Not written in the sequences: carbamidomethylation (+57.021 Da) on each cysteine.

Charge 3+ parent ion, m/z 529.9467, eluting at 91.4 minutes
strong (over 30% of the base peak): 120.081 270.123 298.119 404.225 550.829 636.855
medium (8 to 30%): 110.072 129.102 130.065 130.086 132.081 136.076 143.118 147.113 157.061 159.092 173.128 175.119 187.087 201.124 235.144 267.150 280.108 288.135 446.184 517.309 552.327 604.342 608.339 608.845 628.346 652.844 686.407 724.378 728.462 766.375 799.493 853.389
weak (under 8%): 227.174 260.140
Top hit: EWGDGIRGLSLSAAR (confident, 99%)
Elemental formula: C68H110N22O22
Theoretical neutral mass: 1586.8165 Da
Error: +1.1 ppm
Explained intensity: 49%
Backbone bonds with an ion: 7 of 14
Precursor neutral mass: 1586.818 Da
Explained peaks:
* 159.092 = imm W
* 173.128 = LS-CO internal
* 175.119 = y1
* 201.124 = LS internal
* 288.135 = a2
* 298.119 = b2-H2O
* 404.225 = y4
* 517.309 = y5
* 550.829 = y11++
* 604.342 = y6
* 608.339 = y12++
* 608.845 = y12++ 13C
* 628.346 = y13-NH3++
* 636.855 = y13++
* 853.389 = b8-H2O

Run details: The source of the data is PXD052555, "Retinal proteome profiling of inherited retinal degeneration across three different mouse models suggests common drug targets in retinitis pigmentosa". Source species: Mus musculus. Enzyme: trypsin. Instrument and fragmentation method: Q Exactive, HCD.